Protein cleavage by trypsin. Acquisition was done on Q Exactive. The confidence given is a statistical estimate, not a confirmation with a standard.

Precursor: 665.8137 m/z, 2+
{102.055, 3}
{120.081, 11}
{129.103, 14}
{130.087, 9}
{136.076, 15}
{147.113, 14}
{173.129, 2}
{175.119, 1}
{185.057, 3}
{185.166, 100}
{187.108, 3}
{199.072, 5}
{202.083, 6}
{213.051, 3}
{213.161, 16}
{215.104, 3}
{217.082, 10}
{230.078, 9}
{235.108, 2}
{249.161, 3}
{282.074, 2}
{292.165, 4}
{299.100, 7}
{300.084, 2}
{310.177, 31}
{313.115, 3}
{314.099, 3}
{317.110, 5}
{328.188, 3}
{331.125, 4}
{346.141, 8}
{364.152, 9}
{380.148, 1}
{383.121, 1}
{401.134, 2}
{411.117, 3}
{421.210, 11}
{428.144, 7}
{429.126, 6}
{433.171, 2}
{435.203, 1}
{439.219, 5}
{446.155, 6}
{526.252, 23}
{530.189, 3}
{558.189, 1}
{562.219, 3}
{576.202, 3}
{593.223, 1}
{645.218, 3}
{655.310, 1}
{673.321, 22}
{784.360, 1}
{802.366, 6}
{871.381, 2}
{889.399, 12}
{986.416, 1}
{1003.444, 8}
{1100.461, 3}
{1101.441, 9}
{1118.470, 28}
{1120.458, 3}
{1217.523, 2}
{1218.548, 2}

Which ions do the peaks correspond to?
Imm-E = 102.06 | Imm-F = 120.08 | y1-H2O = 129.10 | y1-NH3 = 130.09 | Imm-Y = 136.08 | y1 = 147.11 | a2 = 185.17 | internal VD-CO = 187.11 | internal SE-H2O = 199.07 | internal NS = 202.08 | b2 = 213.16 | internal VD = 215.10 | internal SE = 217.08 | internal DN = 230.08 | internal FS = 235.11 | y2-H2O = 292.17 | internal DNS-H2O = 299.10 | y2 = 310.18 | internal NSE-H2O = 313.12 | internal DNS = 317.11 | b3 = 328.19 | internal NSE = 331.13 | internal SEF-H2O = 346.14 | internal SEF = 364.15 | internal SEY = 380.15 | y3-H2O = 421.21 | y3 = 439.22 | internal DNSE = 446.16 | y4 = 526.25 | y5-H2O = 655.31 | y5 = 673.32 | y6-H2O = 784.36 | y6 = 802.37 | y7-H2O = 871.38 | y7 = 889.40 | y8-NH3 = 986.42 | y8 = 1003.44 | y9-H2O = 1100.46 | y9-NH3 = 1101.44 | y9 = 1118.47

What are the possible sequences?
{"LVDNSEFSEYK": "99%"}

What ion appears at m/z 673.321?
The ion at m/z 673.321 is y5, corresponding to the last 5 residues (FSEYK), charge 1+.

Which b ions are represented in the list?
b2 and b3.